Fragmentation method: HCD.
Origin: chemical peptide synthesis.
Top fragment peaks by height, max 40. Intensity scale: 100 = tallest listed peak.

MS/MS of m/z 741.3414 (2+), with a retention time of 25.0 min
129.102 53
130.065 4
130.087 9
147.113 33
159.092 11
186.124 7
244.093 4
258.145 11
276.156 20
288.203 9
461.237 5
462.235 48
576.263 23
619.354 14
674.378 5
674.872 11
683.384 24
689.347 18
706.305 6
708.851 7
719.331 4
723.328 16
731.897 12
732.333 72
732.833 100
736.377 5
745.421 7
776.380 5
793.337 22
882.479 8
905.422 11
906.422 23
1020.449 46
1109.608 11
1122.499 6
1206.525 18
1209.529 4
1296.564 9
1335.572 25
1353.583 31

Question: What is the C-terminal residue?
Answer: Lysine, written K.

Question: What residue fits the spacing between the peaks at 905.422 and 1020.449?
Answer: The difference is 115.027, which corresponds to aspartate (D), residue mass 115.027.

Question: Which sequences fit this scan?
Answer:
- KGSSTDISEDWEK	very high, 99%

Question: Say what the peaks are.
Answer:
- 129.10: y(1)-H2O
- 130.09: y(1)-NH3
- 147.11: y(1)
- 159.09: Imm-W
- 186.12: b(2)
- 258.15: y(2)-H2O
- 276.16: y(2)
- 461.24: b(5)
- 462.24: y(3)
- 576.26: b(6)
- 689.35: b(7)
- 706.31: y(5)
- 732.33: prec-H2O++
- 732.83: prec-NH3++
- 776.38: b(8)
- 793.34: y(6)
- 905.42: b(9)
- 906.42: y(7)
- 1020.45: b(10)
- 1122.50: y(9)
- 1206.53: b(11)
- 1209.53: y(10)
- 1296.56: y(11)
- 1335.57: b(12)
- 1353.58: y(12)

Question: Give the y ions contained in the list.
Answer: y1, y2, y3, y5, y6, y7, y9, y10, y11 and y12.

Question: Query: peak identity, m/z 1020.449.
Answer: m/z 1020.449, ion b(10), the first 10 residues (KGSSTDISED), charge 1+.